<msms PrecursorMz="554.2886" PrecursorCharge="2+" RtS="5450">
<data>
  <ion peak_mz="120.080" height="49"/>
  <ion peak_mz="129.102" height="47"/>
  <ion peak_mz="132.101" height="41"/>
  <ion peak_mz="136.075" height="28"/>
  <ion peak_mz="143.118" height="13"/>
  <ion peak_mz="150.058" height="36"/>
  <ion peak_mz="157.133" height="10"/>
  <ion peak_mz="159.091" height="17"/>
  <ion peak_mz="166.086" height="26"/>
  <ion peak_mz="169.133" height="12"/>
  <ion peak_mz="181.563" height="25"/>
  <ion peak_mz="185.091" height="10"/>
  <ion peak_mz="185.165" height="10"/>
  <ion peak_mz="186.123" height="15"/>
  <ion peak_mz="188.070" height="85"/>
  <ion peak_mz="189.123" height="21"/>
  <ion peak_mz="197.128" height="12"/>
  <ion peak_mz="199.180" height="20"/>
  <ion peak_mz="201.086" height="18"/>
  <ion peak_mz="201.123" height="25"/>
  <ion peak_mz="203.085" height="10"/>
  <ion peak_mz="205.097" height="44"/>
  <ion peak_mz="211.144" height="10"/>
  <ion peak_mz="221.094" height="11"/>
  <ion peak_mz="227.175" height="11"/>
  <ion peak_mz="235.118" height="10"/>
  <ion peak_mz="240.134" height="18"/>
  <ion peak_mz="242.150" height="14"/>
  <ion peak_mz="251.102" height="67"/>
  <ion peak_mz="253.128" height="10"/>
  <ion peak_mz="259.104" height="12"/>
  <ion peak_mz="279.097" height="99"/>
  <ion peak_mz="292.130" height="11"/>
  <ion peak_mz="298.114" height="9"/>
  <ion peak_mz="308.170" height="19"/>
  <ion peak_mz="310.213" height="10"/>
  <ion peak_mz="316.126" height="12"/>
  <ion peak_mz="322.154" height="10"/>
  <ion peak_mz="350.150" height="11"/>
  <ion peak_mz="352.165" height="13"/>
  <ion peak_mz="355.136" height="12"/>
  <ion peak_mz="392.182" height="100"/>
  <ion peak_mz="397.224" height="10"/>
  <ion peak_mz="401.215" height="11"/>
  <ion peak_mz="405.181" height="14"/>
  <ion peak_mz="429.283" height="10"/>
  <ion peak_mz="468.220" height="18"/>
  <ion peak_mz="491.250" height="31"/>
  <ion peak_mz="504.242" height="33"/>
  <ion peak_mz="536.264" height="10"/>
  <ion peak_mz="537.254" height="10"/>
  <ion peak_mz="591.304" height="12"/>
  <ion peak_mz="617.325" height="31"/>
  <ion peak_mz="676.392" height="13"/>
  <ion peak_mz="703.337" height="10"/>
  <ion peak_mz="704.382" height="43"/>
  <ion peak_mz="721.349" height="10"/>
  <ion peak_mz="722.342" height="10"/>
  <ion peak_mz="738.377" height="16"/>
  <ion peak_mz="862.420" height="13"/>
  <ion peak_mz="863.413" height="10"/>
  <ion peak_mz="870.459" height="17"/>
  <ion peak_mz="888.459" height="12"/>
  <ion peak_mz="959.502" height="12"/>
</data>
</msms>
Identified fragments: 132.10 -> y(1); 189.12 -> y(2); 504.24 -> y(7); 617.33 -> y(8); 279.10 -> b(2); 392.18 -> b(3); 491.25 -> b(4); 251.10 -> a(2); 259.10 -> int. GGGS; 136.08 -> Imm-Y
Sequences that fit:
1) DYLVIGGGSGGL, probability 99%
Calculated mass: 1106.5608 Da
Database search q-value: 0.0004
Protein's organism: Homo sapiens
Residues whose order the peaks leave open: D1-Y2, G6-G10

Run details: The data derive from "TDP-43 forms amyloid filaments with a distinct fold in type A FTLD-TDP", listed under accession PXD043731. Origin (species): Homo sapiens. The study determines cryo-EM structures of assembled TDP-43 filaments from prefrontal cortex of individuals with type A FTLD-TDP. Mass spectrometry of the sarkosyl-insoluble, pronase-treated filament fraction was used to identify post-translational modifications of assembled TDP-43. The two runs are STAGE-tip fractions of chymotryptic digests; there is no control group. Enzyme: chymotrypsin. Fragmentation was carried out by HCD, with Orbitrap Eclipse as the instrument.